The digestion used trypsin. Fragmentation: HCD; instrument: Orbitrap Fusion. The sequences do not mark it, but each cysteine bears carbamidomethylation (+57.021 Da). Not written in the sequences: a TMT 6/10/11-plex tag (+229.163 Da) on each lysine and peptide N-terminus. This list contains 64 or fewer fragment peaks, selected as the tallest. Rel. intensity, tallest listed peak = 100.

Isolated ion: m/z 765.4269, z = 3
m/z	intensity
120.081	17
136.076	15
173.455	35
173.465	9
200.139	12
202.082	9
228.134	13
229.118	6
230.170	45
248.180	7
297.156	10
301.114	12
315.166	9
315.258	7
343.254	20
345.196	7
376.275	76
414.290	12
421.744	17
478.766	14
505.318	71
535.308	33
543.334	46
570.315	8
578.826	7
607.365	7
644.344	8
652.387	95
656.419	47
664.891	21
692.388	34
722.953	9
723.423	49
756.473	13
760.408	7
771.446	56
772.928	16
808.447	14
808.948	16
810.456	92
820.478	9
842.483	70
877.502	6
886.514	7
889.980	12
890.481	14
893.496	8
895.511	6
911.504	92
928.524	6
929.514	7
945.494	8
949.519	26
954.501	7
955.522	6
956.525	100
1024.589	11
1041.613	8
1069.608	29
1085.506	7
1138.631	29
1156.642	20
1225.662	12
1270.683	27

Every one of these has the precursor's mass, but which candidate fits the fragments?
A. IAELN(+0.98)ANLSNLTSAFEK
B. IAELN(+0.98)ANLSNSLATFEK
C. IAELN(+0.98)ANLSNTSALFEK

A; IAELN(+0.98)ANLSNLTSAFEK. Number of matched b and y ions: 19 for A, 16 for B and 16 for C.

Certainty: 0.99
Fragment matches: 376.275 y1 | 505.318 y2 | 652.387 y3 | 723.423 y4 | 810.456 y5 | 911.504 y6 | 1024.589 y7 | 1138.631 y8 | 1225.662 y9 | 343.254 b1 | 414.290 b2 | 543.334 b3 | 656.419 b4 | 771.446 b5 | 842.483 b6 | 956.525 b7 | 1069.608 b8 | 1156.642 b9 | 1270.683 b10 | 893.496 y6-H2O | 315.258 a1 | 928.524 a7 | 1041.613 a8 | 200.139 int(NL-CO) | 202.082 int(SN) | 228.134 int(NL) | 229.118 int(LN(+0.98)) | 297.156 int(NLS-H2O) | 301.114 int(N(+0.98)AN) | 315.166 int(NLS) | 120.081 immonium F | 230.170 cleaved tag